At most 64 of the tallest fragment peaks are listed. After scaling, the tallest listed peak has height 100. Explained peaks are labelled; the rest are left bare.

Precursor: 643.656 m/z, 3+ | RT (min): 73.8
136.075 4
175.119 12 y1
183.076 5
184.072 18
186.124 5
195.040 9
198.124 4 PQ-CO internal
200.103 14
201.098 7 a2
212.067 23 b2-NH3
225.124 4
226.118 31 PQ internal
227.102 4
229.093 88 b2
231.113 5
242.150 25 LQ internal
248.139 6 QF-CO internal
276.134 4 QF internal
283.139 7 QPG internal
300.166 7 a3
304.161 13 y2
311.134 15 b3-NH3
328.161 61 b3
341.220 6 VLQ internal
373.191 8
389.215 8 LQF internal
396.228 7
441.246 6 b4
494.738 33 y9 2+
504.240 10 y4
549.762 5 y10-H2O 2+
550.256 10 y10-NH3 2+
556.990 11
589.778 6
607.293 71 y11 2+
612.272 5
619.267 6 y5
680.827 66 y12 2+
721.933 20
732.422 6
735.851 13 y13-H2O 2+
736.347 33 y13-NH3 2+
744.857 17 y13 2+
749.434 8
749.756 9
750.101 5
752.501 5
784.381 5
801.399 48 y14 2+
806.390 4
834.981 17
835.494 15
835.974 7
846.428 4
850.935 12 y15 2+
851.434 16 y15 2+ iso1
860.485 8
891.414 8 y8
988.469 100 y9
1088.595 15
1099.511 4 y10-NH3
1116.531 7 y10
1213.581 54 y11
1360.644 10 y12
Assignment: NNVLQFPQPGSKDAEER 0.99
Chemical formula: C82H129N25O29
Theoretical neutral mass: 1927.9388 Da
Backbone bonds with an ion: 12 of 16
Taxon: Homo sapiens

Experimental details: The sample was prepared from Homo sapiens. Proteolysis: trypsin. Precursors were fragmented using HCD.